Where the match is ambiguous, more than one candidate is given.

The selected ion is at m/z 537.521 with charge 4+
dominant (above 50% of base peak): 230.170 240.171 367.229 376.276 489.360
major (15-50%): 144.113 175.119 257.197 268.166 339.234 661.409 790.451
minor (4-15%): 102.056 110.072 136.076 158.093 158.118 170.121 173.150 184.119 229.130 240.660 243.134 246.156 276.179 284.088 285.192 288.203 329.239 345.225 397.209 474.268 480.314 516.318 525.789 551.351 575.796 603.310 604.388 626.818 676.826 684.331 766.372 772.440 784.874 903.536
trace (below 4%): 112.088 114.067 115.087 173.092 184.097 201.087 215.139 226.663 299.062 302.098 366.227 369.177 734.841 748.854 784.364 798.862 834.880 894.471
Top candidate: no confident match
Precursor neutral mass: 2146.055 Da

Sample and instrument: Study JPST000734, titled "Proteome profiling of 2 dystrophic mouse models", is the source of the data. The analysed material came from Mus musculus. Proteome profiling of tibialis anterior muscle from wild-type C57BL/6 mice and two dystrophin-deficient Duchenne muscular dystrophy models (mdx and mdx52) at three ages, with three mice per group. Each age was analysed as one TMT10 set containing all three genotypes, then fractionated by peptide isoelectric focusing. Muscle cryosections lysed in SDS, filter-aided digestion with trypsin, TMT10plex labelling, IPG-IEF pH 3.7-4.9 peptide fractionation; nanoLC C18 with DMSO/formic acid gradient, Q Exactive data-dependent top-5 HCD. The enzyme used for digestion was trypsin. Acquisition details: instrument Q Exactive, fragmentation HCD.